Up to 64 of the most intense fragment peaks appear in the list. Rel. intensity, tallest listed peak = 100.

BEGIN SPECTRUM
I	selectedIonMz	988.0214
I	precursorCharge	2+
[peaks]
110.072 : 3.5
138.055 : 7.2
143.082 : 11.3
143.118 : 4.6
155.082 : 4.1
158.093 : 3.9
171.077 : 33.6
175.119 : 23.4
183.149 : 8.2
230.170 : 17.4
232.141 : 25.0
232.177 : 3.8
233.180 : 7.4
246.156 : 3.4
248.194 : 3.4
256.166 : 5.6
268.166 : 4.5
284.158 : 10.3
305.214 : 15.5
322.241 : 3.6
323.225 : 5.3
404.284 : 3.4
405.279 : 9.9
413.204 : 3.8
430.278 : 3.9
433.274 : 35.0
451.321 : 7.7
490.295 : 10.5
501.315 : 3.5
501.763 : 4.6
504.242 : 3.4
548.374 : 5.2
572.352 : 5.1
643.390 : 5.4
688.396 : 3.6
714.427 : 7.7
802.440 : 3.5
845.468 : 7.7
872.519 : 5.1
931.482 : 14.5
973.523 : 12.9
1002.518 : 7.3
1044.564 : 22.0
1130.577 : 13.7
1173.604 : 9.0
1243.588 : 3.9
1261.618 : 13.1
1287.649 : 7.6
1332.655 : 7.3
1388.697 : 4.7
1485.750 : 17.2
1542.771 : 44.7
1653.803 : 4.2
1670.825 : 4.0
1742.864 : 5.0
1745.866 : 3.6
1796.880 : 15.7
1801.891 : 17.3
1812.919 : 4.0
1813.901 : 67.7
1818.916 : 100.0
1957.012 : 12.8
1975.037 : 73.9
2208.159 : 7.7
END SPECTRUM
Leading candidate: (+304.21)-QGPTNEAQMAAAAALAR (confidence 0.99)
Modified residues: a TMTpro tag on the N-terminus | Monoisotopic mass: 1974.0277 Da | Error: +0.3 ppm | Intensity explained: 48% | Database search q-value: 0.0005 | Source protein: UBX domain-containing protein 6 (UBXN6, Q9BZV1) | Precursor neutral mass: 1974.028 Da | Residues the ladder does not order: A14-L15
Annotated peaks:
| m/z | ion |
|---|---|
| 158.09 | y1-NH3 |
| 175.12 | y1 |
| 246.16 | y2 |
| 256.17 | internal AAL |
| 305.21 | cleaved tag |
| 405.28 | a1 |
| 430.28 | y4 |
| 433.27 | b1 |
| 490.30 | b2 |
| 501.32 | y5 |
| 572.35 | y6 |
| 643.39 | y7 |
| 688.40 | b4 |
| 714.43 | y8 |
| 802.44 | b5 |
| 845.47 | y9 |
| 931.48 | b6 |
| 973.52 | y10 |
| 1002.52 | b7 |
| 1044.56 | y11 |
| 1130.58 | b8 |
| 1173.60 | y12 |
| 1261.62 | b9 |
| 1287.65 | y13 |
| 1332.66 | b10 |
| 1388.70 | y14 |
| 1485.75 | y15 |
| 1542.77 | y16 |
| 1975.04 | prec |

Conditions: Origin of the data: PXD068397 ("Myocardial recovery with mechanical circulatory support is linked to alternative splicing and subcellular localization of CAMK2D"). Organism of origin: Homo sapiens. The enzyme used for digestion was trypsin. Instrument = Q Exactive HF-X. Multiply charged fragments may be listed at their singly charged m/z, since the data were charge-deconvoluted.